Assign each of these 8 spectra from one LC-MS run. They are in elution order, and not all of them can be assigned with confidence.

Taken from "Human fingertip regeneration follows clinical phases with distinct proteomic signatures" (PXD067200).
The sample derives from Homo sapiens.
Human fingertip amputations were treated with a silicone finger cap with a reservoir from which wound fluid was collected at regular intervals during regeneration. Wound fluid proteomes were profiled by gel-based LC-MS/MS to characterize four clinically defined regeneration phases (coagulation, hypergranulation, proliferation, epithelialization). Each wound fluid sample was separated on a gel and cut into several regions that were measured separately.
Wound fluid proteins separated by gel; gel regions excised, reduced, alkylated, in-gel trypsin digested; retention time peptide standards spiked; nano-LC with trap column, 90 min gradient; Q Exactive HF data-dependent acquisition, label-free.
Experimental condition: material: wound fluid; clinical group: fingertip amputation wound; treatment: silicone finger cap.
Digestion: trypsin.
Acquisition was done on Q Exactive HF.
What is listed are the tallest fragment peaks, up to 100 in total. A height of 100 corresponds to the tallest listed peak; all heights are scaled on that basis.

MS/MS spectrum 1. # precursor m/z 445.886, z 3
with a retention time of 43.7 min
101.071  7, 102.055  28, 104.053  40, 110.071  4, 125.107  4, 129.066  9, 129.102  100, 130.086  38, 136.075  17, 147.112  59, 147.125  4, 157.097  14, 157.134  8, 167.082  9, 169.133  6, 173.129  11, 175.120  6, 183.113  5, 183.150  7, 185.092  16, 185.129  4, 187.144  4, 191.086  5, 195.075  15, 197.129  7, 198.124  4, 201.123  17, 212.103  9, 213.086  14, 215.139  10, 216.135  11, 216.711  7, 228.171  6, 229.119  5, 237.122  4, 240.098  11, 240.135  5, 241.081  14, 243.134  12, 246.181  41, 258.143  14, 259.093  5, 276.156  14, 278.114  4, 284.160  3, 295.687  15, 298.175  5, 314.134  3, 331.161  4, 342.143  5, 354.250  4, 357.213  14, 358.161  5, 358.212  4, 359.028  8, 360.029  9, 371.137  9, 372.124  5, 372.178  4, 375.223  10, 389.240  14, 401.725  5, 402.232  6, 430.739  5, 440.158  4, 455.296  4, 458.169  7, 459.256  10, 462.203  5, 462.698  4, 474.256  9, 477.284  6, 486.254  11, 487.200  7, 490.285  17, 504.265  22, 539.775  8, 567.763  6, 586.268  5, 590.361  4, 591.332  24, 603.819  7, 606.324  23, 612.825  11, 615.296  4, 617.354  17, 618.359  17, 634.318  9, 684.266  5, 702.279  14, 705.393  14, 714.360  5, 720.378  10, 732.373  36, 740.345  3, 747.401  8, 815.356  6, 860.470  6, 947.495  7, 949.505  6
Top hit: QEMSKDLEEVK [99%]
Matched intensity: 50% | Cleavages seen: 9 of 10 | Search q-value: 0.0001 | Source protein: Apolipoprotein A-I (APOA1, P02647) | Position in protein: 108-118 | Order taken from the database: Q1-E2
Explained peaks: 101.071 a1+; 102.055 imm. E; 104.053 imm. M; 129.102 y1-H2O+; 130.086 y1-NH3+; 147.112 y1+; 228.171 y2-H2O+; 240.098 b2-H2O+; 241.081 b2-NH3+; 246.181 y2+; 331.161 SKD internal; 357.213 y3-H2O+; 358.161 DLE internal; 371.137 b3-H2O+; 372.124 b3-NH3+; 372.178 LEE internal; 375.223 y3+; 430.739 y7++; 458.169 b4-H2O+; 462.203 MSKD internal; 474.256 y8++; 486.254 y4-H2O+; 487.200 DLEE internal; 504.265 y4+; 539.775 y9++; 586.268 b5-H2O+; 617.354 y5+; 702.279 b6-NH3+; 714.360 y6-H2O+; 732.373 y6+; 815.356 b7-NH3+; 860.470 y7+; 947.495 y8+

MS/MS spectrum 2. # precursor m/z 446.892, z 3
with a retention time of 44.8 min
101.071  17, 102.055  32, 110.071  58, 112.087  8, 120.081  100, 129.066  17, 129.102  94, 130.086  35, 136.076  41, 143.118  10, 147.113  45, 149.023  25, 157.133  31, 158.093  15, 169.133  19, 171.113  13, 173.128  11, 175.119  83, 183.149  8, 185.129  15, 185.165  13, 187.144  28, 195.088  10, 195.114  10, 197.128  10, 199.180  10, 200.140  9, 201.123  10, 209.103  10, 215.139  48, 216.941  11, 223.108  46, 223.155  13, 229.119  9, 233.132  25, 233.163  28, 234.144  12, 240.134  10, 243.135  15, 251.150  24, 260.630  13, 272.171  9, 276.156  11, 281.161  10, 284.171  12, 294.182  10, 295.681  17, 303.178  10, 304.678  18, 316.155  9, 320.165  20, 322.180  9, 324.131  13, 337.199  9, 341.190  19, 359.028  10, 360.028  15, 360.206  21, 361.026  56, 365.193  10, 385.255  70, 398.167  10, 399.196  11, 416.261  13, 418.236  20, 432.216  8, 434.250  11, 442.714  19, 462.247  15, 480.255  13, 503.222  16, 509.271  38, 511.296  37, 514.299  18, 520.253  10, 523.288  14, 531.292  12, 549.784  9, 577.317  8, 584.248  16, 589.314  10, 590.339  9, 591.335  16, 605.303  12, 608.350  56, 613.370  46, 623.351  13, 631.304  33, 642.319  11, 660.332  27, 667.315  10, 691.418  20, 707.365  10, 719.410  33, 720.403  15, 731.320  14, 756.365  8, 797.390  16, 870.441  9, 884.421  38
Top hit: M(ox)IAHDFPGIGHK [99%]
Matched intensity: 29% | Cleavages seen: 7 of 11 | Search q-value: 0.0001 | Source protein: Interstitial collagenase (MMP1, P03956) | Position in protein: 414-425 | Order taken from the database: M1-H4, G8-I9
Explained peaks: 110.071 imm. H; 120.081 imm. F; 129.102 y1-H2O+; 130.086 y1-NH3+; 147.113 y1+; 197.128 b2-CH4SO+; 233.132 a2+; 284.171 y2+; 304.678 y6++; 324.131 AHD internal; 341.190 y3+; 365.193 GIGH internal; 462.247 PGIGH internal; 511.296 y5+; 520.253 b5-CH4SO+; 584.248 b5+; 608.350 y6+; 667.315 b6-CH4SO+; 731.320 b6+; 870.441 y8+

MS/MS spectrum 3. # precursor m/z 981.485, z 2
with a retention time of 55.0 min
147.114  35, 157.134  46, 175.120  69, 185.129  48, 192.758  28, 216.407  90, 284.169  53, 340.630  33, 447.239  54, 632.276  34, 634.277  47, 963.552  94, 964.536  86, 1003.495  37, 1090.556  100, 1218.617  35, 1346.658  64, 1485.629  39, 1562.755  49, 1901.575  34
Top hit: AIGSASEGAQSSLQEVYHK [90%]
Matched intensity: 45% | Cleavages seen: 8 of 18 | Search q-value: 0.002 | Source protein: Proteasome subunit alpha type-5 (PSMA5, P28066) | Position in protein: 169-187 | Order taken from the database: A1-I2, G3-A5, S6-E7, G8-A9, S11-V16
Explained peaks: 147.114 y1+; 157.134 a2+; 185.129 b2+; 284.169 y2+; 447.239 y3+; 1090.556 y9+; 1218.617 y10+; 1346.658 y12+; 1562.755 y14+

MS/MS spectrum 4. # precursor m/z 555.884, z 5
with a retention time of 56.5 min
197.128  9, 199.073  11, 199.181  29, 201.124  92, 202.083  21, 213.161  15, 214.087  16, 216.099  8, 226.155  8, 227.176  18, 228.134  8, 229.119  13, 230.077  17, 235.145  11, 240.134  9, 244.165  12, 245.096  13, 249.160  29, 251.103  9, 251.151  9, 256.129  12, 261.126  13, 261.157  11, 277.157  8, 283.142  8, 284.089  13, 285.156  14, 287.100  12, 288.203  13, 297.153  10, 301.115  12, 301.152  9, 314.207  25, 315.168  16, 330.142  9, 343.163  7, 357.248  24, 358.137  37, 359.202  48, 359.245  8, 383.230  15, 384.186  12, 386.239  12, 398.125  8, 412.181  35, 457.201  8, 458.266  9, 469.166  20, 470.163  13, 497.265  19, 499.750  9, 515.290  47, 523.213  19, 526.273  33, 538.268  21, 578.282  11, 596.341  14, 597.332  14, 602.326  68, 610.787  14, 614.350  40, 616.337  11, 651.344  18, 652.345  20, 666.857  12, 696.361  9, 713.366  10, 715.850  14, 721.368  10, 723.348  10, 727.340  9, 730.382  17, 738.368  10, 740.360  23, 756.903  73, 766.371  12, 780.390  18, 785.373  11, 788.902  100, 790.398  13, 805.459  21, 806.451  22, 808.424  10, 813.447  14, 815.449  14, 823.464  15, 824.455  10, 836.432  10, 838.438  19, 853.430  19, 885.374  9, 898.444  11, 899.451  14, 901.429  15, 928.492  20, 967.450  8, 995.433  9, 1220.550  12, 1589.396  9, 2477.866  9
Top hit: SLLSNVEGDNAVPM(ox)QHNNRPTQPLK [85%] / something unlisted [15%]
Matched intensity: 35% | Cleavages seen: 7 of 24 | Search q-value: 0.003 | Source protein: Carbonic anhydrase 1 (CA1, P00915) | Position in protein: 229-253 | Order taken from the database: S1-L2, S4-V6, E7-A11, P13-M14, Q15-Q22, P23-K25
Explained peaks: 201.124 b2+; 283.142 SNV-H2O internal; 285.156 NAV internal; 287.100 GDN internal; 297.153 LSN-H2O internal; 301.115 DNA internal; 301.152 SNV internal; 314.207 b3+; 315.168 LSN internal; 343.163 NVE internal; 357.248 y3+; 358.137 GDNA internal; 383.230 b4-H2O+; 497.265 b5-H2O+; 526.273 y13+++; 596.341 b6-H2O+; 597.332 b6-NH3+; 614.350 b6+; 666.857 y11++; 756.903 y13-CH4SO++; 780.390 y13-NH3++; 788.902 y13++; 838.438 y14++

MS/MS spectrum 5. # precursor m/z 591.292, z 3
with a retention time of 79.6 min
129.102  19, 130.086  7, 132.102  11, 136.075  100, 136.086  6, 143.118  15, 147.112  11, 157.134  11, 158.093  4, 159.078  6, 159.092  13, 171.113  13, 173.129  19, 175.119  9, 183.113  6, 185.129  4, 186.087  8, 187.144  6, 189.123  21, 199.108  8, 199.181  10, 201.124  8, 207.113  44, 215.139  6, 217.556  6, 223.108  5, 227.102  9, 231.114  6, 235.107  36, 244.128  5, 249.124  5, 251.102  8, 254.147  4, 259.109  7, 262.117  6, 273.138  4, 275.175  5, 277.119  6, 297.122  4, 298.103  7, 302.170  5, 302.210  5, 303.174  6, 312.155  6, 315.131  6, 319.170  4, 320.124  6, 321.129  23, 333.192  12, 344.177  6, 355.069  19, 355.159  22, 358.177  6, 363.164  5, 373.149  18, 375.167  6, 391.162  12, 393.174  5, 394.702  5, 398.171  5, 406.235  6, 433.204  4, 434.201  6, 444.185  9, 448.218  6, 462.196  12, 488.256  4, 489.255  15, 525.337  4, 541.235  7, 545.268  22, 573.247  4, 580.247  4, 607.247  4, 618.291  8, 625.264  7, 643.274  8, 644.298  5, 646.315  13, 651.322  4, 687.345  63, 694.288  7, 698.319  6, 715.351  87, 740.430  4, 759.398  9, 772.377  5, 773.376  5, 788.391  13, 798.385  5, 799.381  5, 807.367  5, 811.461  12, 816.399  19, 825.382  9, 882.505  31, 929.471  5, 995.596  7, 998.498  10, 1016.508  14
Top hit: YAASSYLSLTPEQWR [99%]
Matched intensity: 42% | Cleavages seen: 10 of 14 | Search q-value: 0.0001 | Source protein: Immunoglobulin lambda-like polypeptide 1 (IGLL1, P15814) | Position in protein: 173-187 | Order taken from the database: Y1-A2, A3-S4, S5-Y6, Q13-W14
Explained peaks: 136.075 imm. Y; 158.093 y1-NH3+; 159.092 imm. W; 175.119 y1+; 207.113 a2+; 235.107 b2+; 302.170 SLT internal; 344.177 y2-NH3+; 355.159 PEQ internal; 358.177 y5++; 375.167 b4-H2O+; 393.174 b4+; 444.185 EQW internal; 462.196 b5-H2O+; 489.255 y3+; 541.235 PEQW internal; 618.291 y4+; 625.264 b6-H2O+; 643.274 b6+; 698.319 y5-NH3+; 715.351 y5+; 798.385 y6-H2O+; 799.381 y6-NH3+; 816.399 y6+; 825.382 b8-H2O+; 929.471 y7+; 998.498 y8-H2O+; 1016.508 y8+

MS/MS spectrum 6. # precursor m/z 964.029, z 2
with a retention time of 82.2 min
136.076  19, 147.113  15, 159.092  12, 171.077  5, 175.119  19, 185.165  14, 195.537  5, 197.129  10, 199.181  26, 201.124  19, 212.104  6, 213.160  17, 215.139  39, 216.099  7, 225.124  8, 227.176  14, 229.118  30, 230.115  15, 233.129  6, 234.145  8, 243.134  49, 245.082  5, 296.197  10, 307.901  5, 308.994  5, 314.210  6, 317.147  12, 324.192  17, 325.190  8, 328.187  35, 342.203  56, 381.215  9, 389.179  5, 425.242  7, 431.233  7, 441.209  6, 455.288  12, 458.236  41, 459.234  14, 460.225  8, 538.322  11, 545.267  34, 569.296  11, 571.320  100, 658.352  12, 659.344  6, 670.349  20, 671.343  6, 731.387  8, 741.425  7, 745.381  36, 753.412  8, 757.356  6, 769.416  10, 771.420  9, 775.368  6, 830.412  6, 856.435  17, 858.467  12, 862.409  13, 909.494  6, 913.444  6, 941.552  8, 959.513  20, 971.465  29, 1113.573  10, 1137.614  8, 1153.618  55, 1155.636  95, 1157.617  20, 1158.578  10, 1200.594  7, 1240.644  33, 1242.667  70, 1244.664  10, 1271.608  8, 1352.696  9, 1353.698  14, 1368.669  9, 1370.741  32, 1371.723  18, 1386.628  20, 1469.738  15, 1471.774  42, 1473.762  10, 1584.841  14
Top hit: TQSALALSRARSTNVHSK [45%] / something unlisted [55%]
Explained peaks: 147.113 y1+; 212.104 b2-H2O+; 230.115 b2+; 234.145 y2+; 317.147 b3+

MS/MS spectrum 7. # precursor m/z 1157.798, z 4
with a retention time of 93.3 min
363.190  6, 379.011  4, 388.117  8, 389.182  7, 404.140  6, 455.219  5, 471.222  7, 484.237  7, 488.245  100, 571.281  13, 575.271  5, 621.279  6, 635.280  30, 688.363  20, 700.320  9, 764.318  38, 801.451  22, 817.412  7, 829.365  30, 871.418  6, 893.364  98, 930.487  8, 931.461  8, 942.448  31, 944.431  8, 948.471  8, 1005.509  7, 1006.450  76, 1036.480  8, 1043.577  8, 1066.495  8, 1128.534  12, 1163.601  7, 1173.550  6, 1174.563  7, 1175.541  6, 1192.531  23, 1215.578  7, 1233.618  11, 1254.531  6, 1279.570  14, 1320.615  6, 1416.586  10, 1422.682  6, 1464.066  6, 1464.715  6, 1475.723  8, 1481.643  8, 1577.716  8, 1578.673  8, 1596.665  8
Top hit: LEPGKEYLIM(ox)GLDGATYDLEGHPQYLLDSNSWIEEM(ox)PSER [90%]
Matched intensity: 70% | Cleavages seen: 11 of 39 | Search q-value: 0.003 | Order taken from the database: L1-Y7, M10-D13, G14-N30, P37-R40
Explained peaks: 389.182 PQY internal; 404.140 DSNS internal; 471.222 y4-NH3+; 488.245 y4+; 571.281 y5-CH4SO+; 635.280 y5+; 688.363 PGKEYL internal; 700.320 y6-CH4SO+; 764.318 y6+; 817.412 b7+; 829.365 y7-CH4SO+; 893.364 y7+; 930.487 b8+; 942.448 y8-CH4SO+; 1006.450 y8+; 1043.577 b9+; 1128.534 y9-CH4SO+; 1192.531 y9+; 1279.570 y10+; 1475.723 b13+

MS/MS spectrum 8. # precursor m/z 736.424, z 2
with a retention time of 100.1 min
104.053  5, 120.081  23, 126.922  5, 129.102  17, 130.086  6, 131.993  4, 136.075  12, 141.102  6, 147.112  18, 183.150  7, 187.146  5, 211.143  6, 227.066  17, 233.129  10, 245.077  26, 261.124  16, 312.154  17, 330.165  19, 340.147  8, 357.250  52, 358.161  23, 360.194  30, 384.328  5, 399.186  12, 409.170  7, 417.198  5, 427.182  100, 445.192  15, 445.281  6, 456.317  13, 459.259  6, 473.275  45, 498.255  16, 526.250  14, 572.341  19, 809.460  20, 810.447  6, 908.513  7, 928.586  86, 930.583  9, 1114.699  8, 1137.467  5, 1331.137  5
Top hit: not identified